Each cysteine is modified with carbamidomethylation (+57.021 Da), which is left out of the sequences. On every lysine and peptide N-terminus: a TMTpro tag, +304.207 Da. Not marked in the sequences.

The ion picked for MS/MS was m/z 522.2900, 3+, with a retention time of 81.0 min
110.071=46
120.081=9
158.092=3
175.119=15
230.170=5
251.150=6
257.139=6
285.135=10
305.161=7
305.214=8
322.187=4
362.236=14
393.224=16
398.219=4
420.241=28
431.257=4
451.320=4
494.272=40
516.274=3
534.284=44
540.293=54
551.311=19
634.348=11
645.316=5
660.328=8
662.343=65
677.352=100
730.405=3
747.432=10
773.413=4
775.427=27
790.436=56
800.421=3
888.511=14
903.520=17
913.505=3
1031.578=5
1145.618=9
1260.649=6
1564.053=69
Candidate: N[+0.9840]NQLLHFAFR, firm
PTMs: deamidation on N1
Share of listed intensity explained: 78%
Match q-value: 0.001
Measured neutral mass: 1563.848 Da
Explained peaks:
110.071=46 <imm. H>
120.081=9 <imm. F>
158.092=3 <y1-NH3+>
175.119=15 <y1+>
230.170=5 <n/a>
251.150=6 <internal LH>
257.139=6 <internal HF-CO>
285.135=10 <internal HF>
305.161=7 <y2-NH3+>
305.214=8 <intact tag>
322.187=4 <y2+>
362.236=14 <n/a>
393.224=16 <y3+>
398.219=4 <internal LHF>
420.241=28 <b1+>
431.257=4 <n/a>
451.320=4 <n/a>
494.272=40 <n/a>
516.274=3 <b2-H2O+>
534.284=44 <b2+>
540.293=54 <y4+>
551.311=19 <n/a>
634.348=11 <a3+>
645.316=5 <b3-NH3+>
660.328=8 <y5-NH3+>
662.343=65 <b3+>
677.352=100 <y5+>
730.405=3 <n/a>
747.432=10 <a4+>
773.413=4 <y6-NH3+>
775.427=27 <b4+>
790.436=56 <y6+>
800.421=3 <n/a>
888.511=14 <b5+>
903.520=17 <y7+>
913.505=3 <n/a>
1031.578=5 <y8+>
1145.618=9 <y9+>
1260.649=6 <n/a>
1564.053=69 <n/a>

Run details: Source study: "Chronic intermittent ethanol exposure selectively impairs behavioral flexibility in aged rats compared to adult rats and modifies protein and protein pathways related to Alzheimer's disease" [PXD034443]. The sample material stems from Rattus norvegicus. Sample details: material: hippocampus; time: young adult (8 weeks old at start); tmt mix: ethanol gavage and water gavage rats; fraction: 9. The peptides result from digestion with trypsin. Spectrometer: Q Exactive HF.